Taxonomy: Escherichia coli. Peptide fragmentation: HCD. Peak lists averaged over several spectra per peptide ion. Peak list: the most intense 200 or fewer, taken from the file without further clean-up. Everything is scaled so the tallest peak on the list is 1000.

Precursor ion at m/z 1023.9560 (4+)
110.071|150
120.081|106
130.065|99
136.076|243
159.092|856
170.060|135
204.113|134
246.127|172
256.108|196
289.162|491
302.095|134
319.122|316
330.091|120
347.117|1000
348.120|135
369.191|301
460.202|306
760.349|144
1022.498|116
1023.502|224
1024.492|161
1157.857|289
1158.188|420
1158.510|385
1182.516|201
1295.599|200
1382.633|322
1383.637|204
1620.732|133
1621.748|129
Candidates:
* WC[Carbamidomethyl]IYPMYDFTHC[Carbamidomethyl]ISDALEGITHSLC[Carbamidomethyl]TLEFQDNR (0.90)
Molecular formula: C180H262N46O56S4
Theoretical neutral mass: 4091.7951 Da
Species: Escherichia coli
Fragment annotation:
y2 289.16
y9 1182.52
y10 1295.60
y11 1382.63
y12++ 760.35
y13 1620.73
b2 347.12
b3 460.20
a2 319.12
imm. H 110.07
imm. F 120.08
imm. Y 136.08
imm. W 159.09
b2 isotope 348.12
y11 isotope 1383.64
y13 isotope 1621.75